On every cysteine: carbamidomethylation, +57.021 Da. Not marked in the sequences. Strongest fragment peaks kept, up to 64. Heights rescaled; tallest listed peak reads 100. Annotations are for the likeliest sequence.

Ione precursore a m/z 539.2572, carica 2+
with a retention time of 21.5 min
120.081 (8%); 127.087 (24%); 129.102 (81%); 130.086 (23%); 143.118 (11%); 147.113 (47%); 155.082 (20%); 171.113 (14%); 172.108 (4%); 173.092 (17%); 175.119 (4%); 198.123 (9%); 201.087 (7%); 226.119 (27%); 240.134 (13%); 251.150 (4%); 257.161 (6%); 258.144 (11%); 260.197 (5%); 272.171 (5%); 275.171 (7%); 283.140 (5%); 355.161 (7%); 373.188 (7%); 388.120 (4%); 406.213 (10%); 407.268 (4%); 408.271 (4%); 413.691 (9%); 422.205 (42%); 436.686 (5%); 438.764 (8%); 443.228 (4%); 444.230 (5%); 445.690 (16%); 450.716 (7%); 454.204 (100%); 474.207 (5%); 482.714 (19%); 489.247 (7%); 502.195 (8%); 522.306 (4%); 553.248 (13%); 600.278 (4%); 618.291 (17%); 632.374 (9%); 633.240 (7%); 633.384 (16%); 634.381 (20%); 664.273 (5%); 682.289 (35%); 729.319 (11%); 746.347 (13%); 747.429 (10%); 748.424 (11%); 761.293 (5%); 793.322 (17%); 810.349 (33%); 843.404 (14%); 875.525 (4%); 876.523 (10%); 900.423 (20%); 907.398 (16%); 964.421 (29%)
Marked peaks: 147.113 = y1 +K, 275.171 = y2 +Q, 406.213 = y3 +M, 553.248 = y4 +M(ox), 682.289 = y5 +E, 810.349 = y6 +Q, 907.398 = y7 +P, 454.204 = y7(2+), 964.421 = y8 +G, 482.714 = y8(2+), 171.113 = b2 +LG, 129.102 = y1-18, 130.086 = y1-17, 257.161 = y2-18, 258.144 = y2-17, 489.247 = y4-64, 618.291 = y5-64, 664.273 = y5-18, 746.347 = y6-64, 793.322 = y6-17, 843.404 = y7-64, 422.205 = y7-64(2+), 445.690 = y7-17(2+), 900.423 = y8-64, 450.716 = y8-64(2+), 474.207 = y8-17(2+), 143.118 = a2, 127.087 = internal GP-28, 155.082 = internal GP, 198.123 = internal PQ-28, 226.119 = internal PQ, 283.140 = internal GPQ, 355.161 = internal PQE, 502.195 = internal PQEM(ox), 633.240 = internal PQEM(ox)M, 761.293 = internal PQEM(ox)MQ
Putative peptide: LGPQEM(ox)MQK
Confidence in the match: 80%
Competing matches: LGPQEMM(ox)QK 15%
These differ only in where the modification sits.

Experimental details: The sample: organism: Metallosphaera javensis; material: whole cells; treatment: none (host monoculture). Digestion was done with trypsin. MS instrument: Orbitrap Exploris 480 | fragmentation: HCD.